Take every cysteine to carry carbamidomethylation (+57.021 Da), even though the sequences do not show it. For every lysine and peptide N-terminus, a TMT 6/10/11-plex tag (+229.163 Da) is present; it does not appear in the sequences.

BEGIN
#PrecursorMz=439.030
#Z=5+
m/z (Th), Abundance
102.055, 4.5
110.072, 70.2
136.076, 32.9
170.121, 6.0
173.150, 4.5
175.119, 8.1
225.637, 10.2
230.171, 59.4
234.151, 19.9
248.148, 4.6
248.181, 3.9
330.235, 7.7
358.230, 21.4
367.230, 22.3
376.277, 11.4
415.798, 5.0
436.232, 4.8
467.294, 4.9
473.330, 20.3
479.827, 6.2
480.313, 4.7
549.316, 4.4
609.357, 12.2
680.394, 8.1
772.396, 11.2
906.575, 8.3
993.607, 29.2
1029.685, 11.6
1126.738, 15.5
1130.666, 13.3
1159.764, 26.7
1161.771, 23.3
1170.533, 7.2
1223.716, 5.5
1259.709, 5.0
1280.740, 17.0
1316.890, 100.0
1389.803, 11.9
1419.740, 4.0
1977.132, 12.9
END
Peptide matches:
- QHYNCEHSKINFR	0.99
Modifications: only the fixed ones | Chemical formula: C90[13C]8H149N27[15N]2O26S | Bond coverage: 10 of 12 | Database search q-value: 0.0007 | Protein: Serpin H1 (SERPINH1, P50454) | Residues: 152-164 | Measured neutral mass: 2190.114 Da | Order not shown by the fragments: Y3-N4, N11-F12
What each peak is: 175.119 [y1], 436.232 [y3], 549.316 [y4], 906.575 [y5], 993.607 [y6], 1130.666 [y7], 1259.709 [y8], 1419.740 [y9], 358.230 [b1], 248.148 [b2(2+)], 772.396 [b4], 330.235 [a1], 467.294 [a2], 102.055 [imm E], 110.072 [imm H], 136.076 [imm Y], 230.171 [cleaved tag]

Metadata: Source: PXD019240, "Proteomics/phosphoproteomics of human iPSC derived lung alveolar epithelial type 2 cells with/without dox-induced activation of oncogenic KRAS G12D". The sample is from Homo sapiens. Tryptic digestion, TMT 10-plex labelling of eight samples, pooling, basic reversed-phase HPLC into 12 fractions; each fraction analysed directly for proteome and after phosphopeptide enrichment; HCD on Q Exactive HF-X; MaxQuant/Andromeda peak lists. Recorded for this sample: strain: iPSC line with NKX2-1 GFP and SFTPC tdTomato reporters; material: iPSC-derived alveolar epithelial type 2 cells; genotype: doxycycline-inducible KRAS G12D in AAVS1; extract: whole proteome; tmt mix: doxycycline vs vehicle. Peptides were generated by digestion with trypsin. For these measurements the instrument was Q Exactive HF-X. Multiply charged fragments may be listed at their singly charged m/z, since the data were charge-deconvoluted.